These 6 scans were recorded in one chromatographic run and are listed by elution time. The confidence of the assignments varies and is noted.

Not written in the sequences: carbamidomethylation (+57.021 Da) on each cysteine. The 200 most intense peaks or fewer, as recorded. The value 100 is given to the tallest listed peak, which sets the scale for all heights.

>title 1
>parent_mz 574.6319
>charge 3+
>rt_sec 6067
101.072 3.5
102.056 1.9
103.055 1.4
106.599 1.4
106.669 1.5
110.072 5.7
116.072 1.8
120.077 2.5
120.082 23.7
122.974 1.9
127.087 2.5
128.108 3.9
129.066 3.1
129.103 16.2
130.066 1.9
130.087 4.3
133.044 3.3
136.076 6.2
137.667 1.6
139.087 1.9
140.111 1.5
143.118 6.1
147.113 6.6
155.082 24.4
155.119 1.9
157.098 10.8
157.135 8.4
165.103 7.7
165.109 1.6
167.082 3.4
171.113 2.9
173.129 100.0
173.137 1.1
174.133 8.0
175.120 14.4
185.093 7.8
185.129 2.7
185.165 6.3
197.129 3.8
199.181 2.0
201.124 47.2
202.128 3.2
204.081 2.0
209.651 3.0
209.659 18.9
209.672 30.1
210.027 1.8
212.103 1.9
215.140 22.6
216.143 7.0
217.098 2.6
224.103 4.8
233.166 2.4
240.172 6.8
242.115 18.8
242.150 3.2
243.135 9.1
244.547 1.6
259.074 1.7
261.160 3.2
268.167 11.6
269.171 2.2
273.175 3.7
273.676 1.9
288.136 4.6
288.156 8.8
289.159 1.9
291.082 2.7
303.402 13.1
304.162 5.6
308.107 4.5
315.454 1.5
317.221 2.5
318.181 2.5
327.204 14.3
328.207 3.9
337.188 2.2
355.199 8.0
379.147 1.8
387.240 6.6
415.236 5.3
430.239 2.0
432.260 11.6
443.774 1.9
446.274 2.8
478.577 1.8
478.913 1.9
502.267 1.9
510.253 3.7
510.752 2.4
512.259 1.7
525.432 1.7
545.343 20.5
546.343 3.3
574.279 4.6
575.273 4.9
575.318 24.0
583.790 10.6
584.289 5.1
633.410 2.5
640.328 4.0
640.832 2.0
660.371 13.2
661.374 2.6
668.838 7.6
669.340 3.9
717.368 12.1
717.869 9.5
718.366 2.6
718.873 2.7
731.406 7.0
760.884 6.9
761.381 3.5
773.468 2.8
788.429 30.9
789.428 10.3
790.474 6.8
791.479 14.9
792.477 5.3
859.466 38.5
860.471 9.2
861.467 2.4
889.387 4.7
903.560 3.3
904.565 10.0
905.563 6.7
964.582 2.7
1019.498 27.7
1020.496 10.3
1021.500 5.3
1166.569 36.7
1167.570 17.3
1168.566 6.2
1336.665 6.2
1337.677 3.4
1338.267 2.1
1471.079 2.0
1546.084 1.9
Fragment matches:
175.120,y1 +R
304.162,y2 +E
432.260,y3 +K
545.343,y4 +L
273.175,y4²⁺
660.371,y5 +D
731.406,y6 +A
788.429,y7 +G
859.466,y8 +A
430.239,y8²⁺
1019.498,y9 +C
510.253,y9²⁺
1166.569,y10 +F
583.790,y10²⁺
640.328,y11²⁺ +I
1336.665,y12 +G
668.838,y12²⁺
717.368,y13²⁺ +P
478.577,y13³⁺
760.884,y14²⁺ +S
201.124,b2 +SL
288.156,b3 +S
415.236,y3-NH3
173.129,a2
101.072,internal AG-CO
127.087,internal PG-CO
129.066,internal AG
143.118,internal GI-CO
155.082,internal PG
157.098,internal SP-CO
167.082,internal SP-H2O
171.113,internal GI
185.093,internal SP
224.103,internal SPG-H2O
233.166,internal IF-CO
242.115,internal SPG
261.160,internal IF
268.167,internal PGI
308.107,internal FC
318.181,internal GIF
355.199,internal LSPG
379.147,internal FCA
102.056,immonium E
120.082,immonium F
133.044,immonium C(cam)
174.133,a2 13C
202.128,b2 13C
269.171,internal PGI 13C
273.676,y4²⁺ 13C
289.159,b3 13C
478.913,y13³⁺ 13C
510.752,y9²⁺ 13C
546.343,y4 13C
584.289,y10²⁺ 13C
640.832,y11²⁺ 13C
661.374,y5 13C
669.340,y12²⁺ 13C
717.869,y13²⁺ 13C
718.366,y13²⁺ 13C2
718.873,y13²⁺ 13C3
761.381,y14²⁺ 13C
789.428,y7 13C
860.471,y8 13C
861.467,y8 13C2
1020.496,y9 13C
1021.500,y9 13C2
1167.570,y10 13C
1168.566,y10 13C2
1337.677,y12 13C
Top candidate: SLSPGIFCAGADLKER selected as M+1
Match probability: 99%
Runners-up: none close

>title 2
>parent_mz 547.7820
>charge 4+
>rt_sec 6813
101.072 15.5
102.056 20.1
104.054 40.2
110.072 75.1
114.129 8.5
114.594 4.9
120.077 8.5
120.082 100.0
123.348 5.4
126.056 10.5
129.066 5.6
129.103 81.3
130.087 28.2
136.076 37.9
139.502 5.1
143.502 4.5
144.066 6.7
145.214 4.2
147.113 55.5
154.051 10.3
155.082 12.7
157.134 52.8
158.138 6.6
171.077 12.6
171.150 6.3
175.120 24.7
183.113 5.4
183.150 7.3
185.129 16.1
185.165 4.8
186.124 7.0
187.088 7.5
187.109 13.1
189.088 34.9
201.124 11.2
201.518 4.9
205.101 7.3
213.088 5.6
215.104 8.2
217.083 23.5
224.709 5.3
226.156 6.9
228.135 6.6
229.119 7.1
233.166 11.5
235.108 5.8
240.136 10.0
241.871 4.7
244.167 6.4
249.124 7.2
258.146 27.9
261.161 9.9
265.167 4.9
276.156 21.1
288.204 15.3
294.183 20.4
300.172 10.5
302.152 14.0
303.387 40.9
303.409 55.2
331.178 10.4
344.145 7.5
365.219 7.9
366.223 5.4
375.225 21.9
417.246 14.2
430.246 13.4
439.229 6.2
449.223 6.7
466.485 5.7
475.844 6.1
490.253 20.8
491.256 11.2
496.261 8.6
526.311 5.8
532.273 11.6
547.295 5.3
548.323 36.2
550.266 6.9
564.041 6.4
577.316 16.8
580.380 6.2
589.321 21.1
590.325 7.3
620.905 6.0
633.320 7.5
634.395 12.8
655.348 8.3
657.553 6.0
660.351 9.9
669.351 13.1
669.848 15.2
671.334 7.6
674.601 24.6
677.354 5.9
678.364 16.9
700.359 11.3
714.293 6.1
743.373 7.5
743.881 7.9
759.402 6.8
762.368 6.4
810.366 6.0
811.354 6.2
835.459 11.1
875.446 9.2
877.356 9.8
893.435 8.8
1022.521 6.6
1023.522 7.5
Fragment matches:
147.113,y1 +K
276.156,y2 +E
375.225,y3 +V
490.253,y4 +D
589.321,y5 +V
226.156,b2 +KP
430.246,b4 +GF
577.316,b5 +F
678.364,b6 +T
669.351,b11²⁺
129.103,y1-H2O
130.087,y1-NH3
258.146,y2-H2O
700.359,y6-NH3
265.167,b3-H2O
660.351,b6-H2O
302.152,internal PGF
344.145,internal DVE
449.223,internal PGFF
532.273,internal RPFM
550.266,internal PGFFT
101.072,immonium Q
102.056,immonium E
104.054,immonium M
120.082,immonium F
491.256,y4 13C
590.325,y5 13C
669.848,b11²⁺ 13C
Top candidate: KPGFFTMQRPFMQVDVEK selected as M+3
Match probability: 95%
Runners-up: none close

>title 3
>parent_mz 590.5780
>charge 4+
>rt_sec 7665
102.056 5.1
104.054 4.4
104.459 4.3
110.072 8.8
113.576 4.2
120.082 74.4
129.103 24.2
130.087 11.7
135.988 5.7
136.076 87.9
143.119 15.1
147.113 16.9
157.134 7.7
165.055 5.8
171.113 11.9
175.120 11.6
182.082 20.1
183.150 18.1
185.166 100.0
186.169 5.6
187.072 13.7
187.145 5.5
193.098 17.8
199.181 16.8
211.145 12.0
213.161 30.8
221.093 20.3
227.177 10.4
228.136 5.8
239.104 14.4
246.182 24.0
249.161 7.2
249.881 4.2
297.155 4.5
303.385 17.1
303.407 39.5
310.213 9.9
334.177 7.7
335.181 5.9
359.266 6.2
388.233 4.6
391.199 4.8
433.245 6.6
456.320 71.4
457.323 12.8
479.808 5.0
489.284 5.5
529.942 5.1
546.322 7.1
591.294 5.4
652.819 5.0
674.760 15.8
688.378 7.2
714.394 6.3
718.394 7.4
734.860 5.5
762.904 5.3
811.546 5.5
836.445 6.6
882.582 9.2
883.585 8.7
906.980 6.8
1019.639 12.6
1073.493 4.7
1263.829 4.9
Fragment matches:
147.113,y1 +K
246.182,y2 +V
359.266,y3 +I
456.320,y4 +P
811.546,y7 +NKI
882.582,y8 +A
1019.639,y9 +H
213.161,b2 +VI
433.245,b4 +YG
129.103,y1-H2O
130.087,y1-NH3
185.166,a2
143.119,internal GL-CO
171.113,internal GL
183.150,internal IP-CO
187.072,internal GE
193.098,internal YG-CO
211.145,internal IP
221.093,internal YG
228.136,internal GLG
310.213,internal PIV
334.177,internal IYG
391.199,internal YGLG
102.056,immonium E
104.054,immonium M
110.072,immonium H
120.082,immonium F
136.076,immonium Y
186.169,a2 13C
457.323,y4 13C
883.585,y8 13C
Top candidate: VIYGLGEFNDMVHANKIPIVK selected as M+2
Match probability: 95%
Runners-up: none close

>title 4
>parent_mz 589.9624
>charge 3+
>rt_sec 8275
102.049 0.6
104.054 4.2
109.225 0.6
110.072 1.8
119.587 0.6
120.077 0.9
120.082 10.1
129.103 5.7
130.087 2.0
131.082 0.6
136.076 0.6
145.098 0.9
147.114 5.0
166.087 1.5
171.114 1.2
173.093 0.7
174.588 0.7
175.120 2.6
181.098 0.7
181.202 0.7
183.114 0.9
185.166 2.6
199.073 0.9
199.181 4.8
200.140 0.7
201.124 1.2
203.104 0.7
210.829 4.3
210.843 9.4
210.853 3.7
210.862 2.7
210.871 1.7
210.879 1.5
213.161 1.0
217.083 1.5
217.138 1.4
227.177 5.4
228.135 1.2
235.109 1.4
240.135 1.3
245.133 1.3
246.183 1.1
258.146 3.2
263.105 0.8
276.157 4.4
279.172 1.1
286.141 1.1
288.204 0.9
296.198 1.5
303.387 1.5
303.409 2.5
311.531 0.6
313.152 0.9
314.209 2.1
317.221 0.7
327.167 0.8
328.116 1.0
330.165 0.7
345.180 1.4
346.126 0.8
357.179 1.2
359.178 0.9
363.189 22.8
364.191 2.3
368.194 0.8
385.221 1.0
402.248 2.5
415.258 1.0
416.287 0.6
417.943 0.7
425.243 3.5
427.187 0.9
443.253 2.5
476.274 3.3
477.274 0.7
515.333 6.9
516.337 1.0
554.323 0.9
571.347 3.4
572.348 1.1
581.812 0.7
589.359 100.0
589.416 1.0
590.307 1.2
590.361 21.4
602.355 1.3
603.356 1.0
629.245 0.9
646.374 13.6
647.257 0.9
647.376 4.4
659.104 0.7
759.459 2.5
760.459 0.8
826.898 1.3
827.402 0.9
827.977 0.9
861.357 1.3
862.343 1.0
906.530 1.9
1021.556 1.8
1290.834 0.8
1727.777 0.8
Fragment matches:
175.120,y1 +R
288.204,y2 +L
402.248,y3 +N
515.333,y4 +L
646.374,y5 +M
759.459,y6 +I
906.530,y7 +F
1021.556,y8 +D
173.093,b2 +AT
647.257,b6
861.357,b8 +VD
385.221,y3-NH3
629.245,b6-H2O
145.098,a2
328.116,internal TED-H2O
330.165,internal ETV
346.126,internal TED
359.178,internal MLN
104.054,immonium M
120.082,immonium F
516.337,y4 13C
647.376,y5 13C
760.459,y6 13C
Top candidate: ATEDETVDFIMLNLR selected as M+1
Match probability: 99%
Runners-up: none close

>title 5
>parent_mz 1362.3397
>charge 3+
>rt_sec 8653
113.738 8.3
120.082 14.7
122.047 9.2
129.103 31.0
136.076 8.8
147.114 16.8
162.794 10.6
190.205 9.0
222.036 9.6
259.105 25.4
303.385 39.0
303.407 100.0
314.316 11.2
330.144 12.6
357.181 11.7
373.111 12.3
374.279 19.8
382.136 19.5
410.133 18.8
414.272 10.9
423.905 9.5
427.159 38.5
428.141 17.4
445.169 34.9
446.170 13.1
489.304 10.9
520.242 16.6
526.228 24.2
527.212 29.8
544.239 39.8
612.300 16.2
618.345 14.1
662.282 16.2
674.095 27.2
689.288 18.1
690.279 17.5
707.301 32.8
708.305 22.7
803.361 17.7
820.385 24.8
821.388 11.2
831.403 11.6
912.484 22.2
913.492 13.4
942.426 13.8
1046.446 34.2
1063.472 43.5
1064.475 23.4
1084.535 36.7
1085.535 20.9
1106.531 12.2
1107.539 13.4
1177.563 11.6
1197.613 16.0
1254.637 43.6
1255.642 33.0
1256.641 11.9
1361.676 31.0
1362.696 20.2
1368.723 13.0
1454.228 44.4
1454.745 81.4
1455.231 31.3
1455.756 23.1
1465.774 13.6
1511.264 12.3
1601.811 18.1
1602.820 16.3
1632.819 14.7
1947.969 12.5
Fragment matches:
147.114,y1 +K
374.279,y3 +VK
489.304,y4 +D
618.345,y5 +E
912.484,y7 +FF
1084.535,y9 +GD
1197.613,y10 +L
1254.637,y11 +G
1601.811,y14 +FSL
1947.969,y17 +FQA
1454.228,y26²⁺
259.105,b3 +SGN
330.144,b4 +A
445.169,b5 +D
544.239,b6 +V
707.301,b7 +Y
820.385,b8 +L
1063.472,b10 +NE
129.103,y1-H2O
427.159,b5-H2O
428.141,b5-NH3
526.228,b6-H2O
527.212,b6-NH3
689.288,b7-H2O
690.279,b7-NH3
803.361,b8-NH3
1046.446,b10-NH3
357.181,internal LNE
520.242,internal YLNE
120.082,immonium F
136.076,immonium Y
446.170,b5 13C
708.305,b7 13C
821.388,b8 13C
913.492,y7 13C
1064.475,b10 13C
1085.535,y9 13C
1255.642,y11 13C
1256.641,y11 13C2
1602.820,y14 13C
Top candidate: SGNADVYLNEIPGGQYTN[Deamidated]LQFQAFSLGLGDFFEDVKK selected as M+2
Match probability: 55%
Runners-up: SGNADVYLNEIPGGQ[Deamidated]YTNLQFQAFSLGLGDFFEDVKK selected as M+2, 15%; SGNADVYLNEIPGGQYTNLQ[Deamidated]FQAFSLGLGDFFEDVKK selected as M+2, 15%; SGNADVYLNEIPGGQYTNLQFQAFSLGLGDFFEDVKK selected as M+3, 5%
The extra dalton could be deamidation or an isotope peak.

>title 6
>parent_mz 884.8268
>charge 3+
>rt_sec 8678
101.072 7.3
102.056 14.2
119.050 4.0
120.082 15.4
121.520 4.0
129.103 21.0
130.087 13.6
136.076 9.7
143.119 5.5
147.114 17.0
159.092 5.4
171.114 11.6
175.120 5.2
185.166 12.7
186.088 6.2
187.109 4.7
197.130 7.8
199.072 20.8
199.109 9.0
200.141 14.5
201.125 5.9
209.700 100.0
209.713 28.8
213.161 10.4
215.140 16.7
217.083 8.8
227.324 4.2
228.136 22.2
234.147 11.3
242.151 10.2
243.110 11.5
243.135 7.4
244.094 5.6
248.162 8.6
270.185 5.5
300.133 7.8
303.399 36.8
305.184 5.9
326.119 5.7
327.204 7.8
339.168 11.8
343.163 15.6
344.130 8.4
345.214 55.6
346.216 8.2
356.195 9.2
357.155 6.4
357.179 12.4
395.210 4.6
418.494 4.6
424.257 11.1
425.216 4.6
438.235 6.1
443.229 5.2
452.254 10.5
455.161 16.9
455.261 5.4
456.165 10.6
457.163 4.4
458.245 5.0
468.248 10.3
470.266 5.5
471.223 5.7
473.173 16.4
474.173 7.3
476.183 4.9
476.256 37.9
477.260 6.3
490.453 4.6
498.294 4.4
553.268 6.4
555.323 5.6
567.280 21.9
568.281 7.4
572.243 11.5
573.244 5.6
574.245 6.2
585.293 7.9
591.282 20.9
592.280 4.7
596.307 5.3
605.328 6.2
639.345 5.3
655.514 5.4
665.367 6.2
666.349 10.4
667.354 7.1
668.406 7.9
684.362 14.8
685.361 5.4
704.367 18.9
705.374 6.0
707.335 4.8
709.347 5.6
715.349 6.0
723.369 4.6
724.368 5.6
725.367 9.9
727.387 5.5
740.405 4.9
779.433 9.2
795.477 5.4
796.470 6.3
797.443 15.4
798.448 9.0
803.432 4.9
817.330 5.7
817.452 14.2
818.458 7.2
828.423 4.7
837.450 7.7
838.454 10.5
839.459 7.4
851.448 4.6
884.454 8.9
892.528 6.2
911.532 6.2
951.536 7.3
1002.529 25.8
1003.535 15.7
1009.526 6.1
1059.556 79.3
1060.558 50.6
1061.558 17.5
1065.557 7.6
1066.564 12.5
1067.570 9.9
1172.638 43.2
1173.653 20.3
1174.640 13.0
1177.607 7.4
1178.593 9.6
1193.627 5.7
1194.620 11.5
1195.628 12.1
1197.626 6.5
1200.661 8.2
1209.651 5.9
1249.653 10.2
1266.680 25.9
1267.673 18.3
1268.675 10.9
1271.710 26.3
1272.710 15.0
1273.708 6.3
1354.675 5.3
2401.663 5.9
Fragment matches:
147.114,y1 +K
248.162,y2 +T
345.214,y3 +P
476.256,y4 +M
591.282,y5 +D
704.367,y6 +I
817.452,y7 +L
1002.529,y9 +GQ
1059.556,y10 +G
1172.638,y11 +L
1271.710,y12 +V
243.135,b2 +EL
357.179,b4 +GG
470.266,b5 +I
585.293,b6 +D
684.362,b7 +V
797.443,b8 +L
1209.651,b12
1266.680,b13 +G
129.103,y1-H2O
130.087,y1-NH3
327.204,y3-H2O
458.245,y4-H2O
339.168,b4-H2O
452.254,b5-H2O
567.280,b6-H2O
666.349,b7-H2O
779.433,b8-H2O
1249.653,b13-NH3
102.056,a1
215.140,a2
143.119,internal LG-CO
171.114,internal LG
185.166,internal VL-CO
186.088,internal NA
199.109,internal PT
200.141,internal IN-CO
213.161,internal VL
228.136,internal IN
242.151,internal QL
243.110,internal NAG
270.185,internal GIV
300.133,internal NNA
343.163,internal GGID
344.130,internal DMP
356.195,internal NAGI
357.155,internal NNAG
455.261,internal LINN
101.072,immonium Q
346.216,y3 13C
477.260,y4 13C
568.281,b6-H2O 13C
592.280,y5 13C
667.354,b7-H2O 13C
685.361,b7 13C
705.374,y6 13C
798.448,b8 13C
818.458,y7 13C
1003.535,y9 13C
1060.558,y10 13C
1061.558,y10 13C2
1267.673,b13 13C
1268.675,b13 13C2
1272.710,y12 13C
1273.708,y12 13C2
Top candidate: ELGGIDVLINNAGIVLGGQLIDMPTK selected as M+2
Match probability: 99%
Runners-up: none close

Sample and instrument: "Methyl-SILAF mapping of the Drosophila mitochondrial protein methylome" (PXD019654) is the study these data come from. Material from Drosophila melanogaster was analysed. The protease here was trypsin. Frag. method: HCD.